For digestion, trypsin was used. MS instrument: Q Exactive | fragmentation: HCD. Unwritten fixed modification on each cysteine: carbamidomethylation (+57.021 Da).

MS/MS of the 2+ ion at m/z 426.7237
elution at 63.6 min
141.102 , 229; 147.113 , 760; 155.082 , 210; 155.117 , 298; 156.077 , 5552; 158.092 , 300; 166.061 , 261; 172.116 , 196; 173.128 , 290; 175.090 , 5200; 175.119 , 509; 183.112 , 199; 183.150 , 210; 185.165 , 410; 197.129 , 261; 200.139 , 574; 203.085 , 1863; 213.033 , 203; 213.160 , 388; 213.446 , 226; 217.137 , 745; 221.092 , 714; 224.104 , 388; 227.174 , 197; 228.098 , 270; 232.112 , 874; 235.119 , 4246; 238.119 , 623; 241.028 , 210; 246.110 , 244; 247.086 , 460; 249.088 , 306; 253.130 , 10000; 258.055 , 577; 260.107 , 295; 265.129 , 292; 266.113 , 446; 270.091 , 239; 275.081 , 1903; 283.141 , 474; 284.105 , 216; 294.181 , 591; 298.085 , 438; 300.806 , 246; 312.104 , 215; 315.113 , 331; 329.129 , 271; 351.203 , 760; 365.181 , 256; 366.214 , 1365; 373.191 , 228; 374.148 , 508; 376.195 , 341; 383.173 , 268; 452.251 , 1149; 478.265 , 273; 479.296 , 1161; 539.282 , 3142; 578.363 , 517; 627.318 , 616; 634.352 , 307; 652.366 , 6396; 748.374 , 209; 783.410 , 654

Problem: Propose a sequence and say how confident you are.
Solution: NCVILPH (0.95)

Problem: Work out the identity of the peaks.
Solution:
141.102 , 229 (?); 147.113 , 760 (?); 155.082 , 210 (?); 155.117 , 298 (?); 156.077 , 5552 (y1); 158.092 , 300 (?); 166.061 , 261 (?); 172.116 , 196 (?); 173.128 , 290 (?); 175.090 , 5200 (?); 175.119 , 509 (?); 183.112 , 199 (?); 183.150 , 210 (?); 185.165 , 410 (?); 197.129 , 261 (?); 200.139 , 574 (?); 203.085 , 1863 (?); 213.033 , 203 (?); 213.160 , 388 (?); 213.446 , 226 (?); 217.137 , 745 (?); 221.092 , 714 (?); 224.104 , 388 (?); 227.174 , 197 (?); 228.098 , 270 (?); 232.112 , 874 (?); 235.119 , 4246 (y2-H2O); 238.119 , 623 (?); 241.028 , 210 (?); 246.110 , 244 (?); 247.086 , 460 (a2); 249.088 , 306 (?); 253.130 , 10000 (y2); 258.055 , 577 (b2-NH3); 260.107 , 295 (?); 265.129 , 292 (?); 266.113 , 446 (?); 270.091 , 239 (?); 275.081 , 1903 (b2); 283.141 , 474 (?); 284.105 , 216 (?); 294.181 , 591 (?); 298.085 , 438 (?); 300.806 , 246 (?); 312.104 , 215 (?); 315.113 , 331 (?); 329.129 , 271 (?); 351.203 , 760 (?); 365.181 , 256 (?); 366.214 , 1365 (y3); 373.191 , 228 (internal CVI); 374.148 , 508 (b3); 376.195 , 341 (?); 383.173 , 268 (?); 452.251 , 1149 (?); 478.265 , 273 (?); 479.296 , 1161 (y4); 539.282 , 3142 (?); 578.363 , 517 (y5); 627.318 , 616 (?); 634.352 , 307 (?); 652.366 , 6396 (?); 748.374 , 209 (?); 783.410 , 654 (?)

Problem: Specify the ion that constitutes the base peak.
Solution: The peak at m/z 253.130 is the ion y2, which here means the last 2 residues (PH), charge 1+.

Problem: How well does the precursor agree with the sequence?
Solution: Referenced to the computed m/z of 426.7235, the error is +0.6 ppm.

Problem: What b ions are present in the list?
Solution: b2 and b3.

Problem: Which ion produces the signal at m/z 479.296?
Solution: m/z 479.296 is identified as y4, representing the last 4 residues (ILPH), charge 1+.